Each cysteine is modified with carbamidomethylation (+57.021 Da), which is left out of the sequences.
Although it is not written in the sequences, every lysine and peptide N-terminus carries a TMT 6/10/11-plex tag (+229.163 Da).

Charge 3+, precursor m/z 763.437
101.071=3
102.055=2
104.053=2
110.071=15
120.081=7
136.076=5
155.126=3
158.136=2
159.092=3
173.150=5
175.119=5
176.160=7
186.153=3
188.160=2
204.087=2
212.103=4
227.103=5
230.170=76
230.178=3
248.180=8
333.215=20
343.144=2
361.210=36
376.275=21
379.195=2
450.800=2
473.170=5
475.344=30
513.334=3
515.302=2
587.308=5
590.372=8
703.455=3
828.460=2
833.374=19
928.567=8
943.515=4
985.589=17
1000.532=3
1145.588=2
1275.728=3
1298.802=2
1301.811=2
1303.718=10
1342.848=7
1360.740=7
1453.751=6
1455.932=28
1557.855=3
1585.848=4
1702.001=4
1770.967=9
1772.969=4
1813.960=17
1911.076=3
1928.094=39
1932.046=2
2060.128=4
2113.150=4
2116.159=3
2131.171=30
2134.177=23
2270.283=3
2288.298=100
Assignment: MPEMDLKGPQLDVK (prob. 99%)
Modified residues: only the fixed ones
Formula: C93[13C]12H177N20[15N]3O28S2
Calculated mass: 2287.2888 Da
Backbone bonds with an ion: 10 of 13
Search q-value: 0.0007
Protein's organism: Homo sapiens
Observed mass: 2287.289 Da
Peak identities:
101.071=3 = imm(Q)
102.055=2 = imm(E)
104.053=2 = imm(M)
110.071=15 = unassigned
120.081=7 = unassigned
136.076=5 = unassigned
155.126=3 = unassigned
158.136=2 = unassigned
159.092=3 = unassigned
173.150=5 = unassigned
175.119=5 = unassigned
176.160=7 = unassigned
186.153=3 = unassigned
188.160=2 = unassigned
204.087=2 = unassigned
212.103=4 = unassigned
227.103=5 = internal PE
230.170=76 = whole tag
230.178=3 = unassigned
248.180=8 = unassigned
333.215=20 = a1
343.144=2 = unassigned
361.210=36 = b1
376.275=21 = y1
379.195=2 = unassigned
450.800=2 = unassigned
473.170=5 = internal PEMD
475.344=30 = y2
513.334=3 = unassigned
515.302=2 = unassigned
587.308=5 = b3
590.372=8 = y3
703.455=3 = y4
828.460=2 = unassigned
833.374=19 = b5
928.567=8 = y6
943.515=4 = internal PEMDLK
985.589=17 = y7
1000.532=3 = unassigned
1145.588=2 = unassigned
1275.728=3 = a7
1298.802=2 = unassigned
1301.811=2 = unassigned
1303.718=10 = b7
1342.848=7 = y8
1360.740=7 = b8
1453.751=6 = unassigned
1455.932=28 = y9
1557.855=3 = a10
1585.848=4 = b10
1702.001=4 = y11
1770.967=9 = unassigned
1772.969=4 = unassigned
1813.960=17 = b12
1911.076=3 = y13-NH3
1928.094=39 = y13
1932.046=2 = unassigned
2060.128=4 = unassigned
2113.150=4 = unassigned
2116.159=3 = unassigned
2131.171=30 = unassigned
2134.177=23 = unassigned
2270.283=3 = unassigned
2288.298=100 = p

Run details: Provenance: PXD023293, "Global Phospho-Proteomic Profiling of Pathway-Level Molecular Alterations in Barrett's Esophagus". The sample is from Homo sapiens. The sample: material: esophageal biopsy; multiplexed: Barrett's esophagus, paired adjacent normal and non-Barrett's control biopsies. Proteolysis was carried out with trypsin. Recorded on Q Exactive HF-X. Where isotope peaks gave a fragment's charge, it was converted to its singly charged m/z.